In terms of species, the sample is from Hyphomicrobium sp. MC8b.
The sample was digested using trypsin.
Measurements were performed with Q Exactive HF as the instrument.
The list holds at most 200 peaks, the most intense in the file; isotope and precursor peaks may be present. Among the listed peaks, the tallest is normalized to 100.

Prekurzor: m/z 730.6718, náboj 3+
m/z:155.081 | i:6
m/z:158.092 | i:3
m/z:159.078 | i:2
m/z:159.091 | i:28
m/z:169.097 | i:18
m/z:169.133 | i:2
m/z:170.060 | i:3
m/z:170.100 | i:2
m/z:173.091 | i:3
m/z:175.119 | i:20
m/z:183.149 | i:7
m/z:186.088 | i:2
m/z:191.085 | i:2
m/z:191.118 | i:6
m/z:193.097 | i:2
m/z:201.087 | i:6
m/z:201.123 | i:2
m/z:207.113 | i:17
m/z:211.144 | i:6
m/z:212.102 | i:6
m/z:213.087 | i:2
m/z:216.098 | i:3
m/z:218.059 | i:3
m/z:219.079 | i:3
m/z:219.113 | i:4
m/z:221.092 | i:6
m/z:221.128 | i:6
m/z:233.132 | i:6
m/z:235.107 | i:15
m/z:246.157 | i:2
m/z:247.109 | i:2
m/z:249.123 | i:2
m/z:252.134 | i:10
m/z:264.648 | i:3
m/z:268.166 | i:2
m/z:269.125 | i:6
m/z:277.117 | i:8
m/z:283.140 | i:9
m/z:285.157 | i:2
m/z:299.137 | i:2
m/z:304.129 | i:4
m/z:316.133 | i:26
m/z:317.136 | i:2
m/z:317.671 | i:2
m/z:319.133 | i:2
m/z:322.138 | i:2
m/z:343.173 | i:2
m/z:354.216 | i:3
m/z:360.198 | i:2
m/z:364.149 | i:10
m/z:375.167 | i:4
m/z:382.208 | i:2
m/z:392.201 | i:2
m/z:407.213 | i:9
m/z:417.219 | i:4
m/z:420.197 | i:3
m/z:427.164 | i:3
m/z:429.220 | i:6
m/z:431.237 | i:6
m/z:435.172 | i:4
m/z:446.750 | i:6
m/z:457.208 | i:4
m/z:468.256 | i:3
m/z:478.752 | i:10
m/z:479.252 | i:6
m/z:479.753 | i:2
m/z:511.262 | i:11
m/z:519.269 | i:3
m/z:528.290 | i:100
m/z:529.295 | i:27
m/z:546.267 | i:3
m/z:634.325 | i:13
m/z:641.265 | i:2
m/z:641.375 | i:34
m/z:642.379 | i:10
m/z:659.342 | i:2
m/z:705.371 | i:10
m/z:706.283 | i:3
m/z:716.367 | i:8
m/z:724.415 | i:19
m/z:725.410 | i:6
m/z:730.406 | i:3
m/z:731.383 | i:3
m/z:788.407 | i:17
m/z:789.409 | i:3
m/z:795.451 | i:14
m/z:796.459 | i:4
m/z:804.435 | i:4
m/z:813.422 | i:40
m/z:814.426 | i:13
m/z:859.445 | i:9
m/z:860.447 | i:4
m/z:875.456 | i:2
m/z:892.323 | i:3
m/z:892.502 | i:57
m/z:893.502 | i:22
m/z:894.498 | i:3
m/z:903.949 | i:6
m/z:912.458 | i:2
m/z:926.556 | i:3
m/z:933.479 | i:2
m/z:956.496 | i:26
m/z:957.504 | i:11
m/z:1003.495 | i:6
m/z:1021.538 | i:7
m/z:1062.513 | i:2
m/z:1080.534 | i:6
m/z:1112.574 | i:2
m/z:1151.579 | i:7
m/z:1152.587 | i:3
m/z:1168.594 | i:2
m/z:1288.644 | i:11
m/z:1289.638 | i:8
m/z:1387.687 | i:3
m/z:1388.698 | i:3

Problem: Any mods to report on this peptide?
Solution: Yes. To report: oxidation on M14.

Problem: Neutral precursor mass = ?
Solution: M = (m/z − 1.00728) × 3 = 2188.994 Da.

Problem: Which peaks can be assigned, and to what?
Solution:
| m/z | ion |
|---|---|
| 528.290 | y5+ |
| 892.502 | y9-CH4SO+ |
| 641.375 | y6+ |
| 529.295 | y5+ 13C |
| 316.133 | int. PAM[Oxidation] |
| 956.496 | y9+ |
| 893.502 | y9-CH4SO+ 13C |
| 175.119 | y1+ |
| 724.415 | y7-CH4SO+ |
| 788.407 | y7+ |
| 207.113 | a2+ |
| 235.107 | b2+ |
| 795.451 | y8-CH4SO+ |
| 511.262 | y5-NH3+ |
| 957.504 | y9+ 13C |
| 642.379 | y6+ 13C |
| 364.149 | b3+ |
| 478.752 | y9++ |
| 283.140 | int. PAN |
| 859.445 | y8+ |
| 1021.538 | y10-CH4SO+ |
| 431.237 | y4+ |
| 446.750 | y9-CH4SO++ |
| 479.252 | y9++ 13C |
| 796.459 | y8-CH4SO+ 13C |
| 304.129 | int. GYT-H2O |
| 860.447 | y8+ 13C |
| 894.498 | y9-CH4SO+ 13C2 |
| 789.409 | y7+ 13C |
| 158.092 | y1-NH3+ |
| 264.648 | y5++ |
| 317.136 | int. PAM[Oxidation] 13C |
| 322.138 | int. GYT |
| 343.173 | y3-NH3+ |
| 479.753 | y9++ 13C2 |
| 246.157 | y2+ |
| 360.198 | y3+ |

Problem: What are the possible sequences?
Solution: YAEMGYTAAFEPAM[Oxidation]LPANAR (almost certain)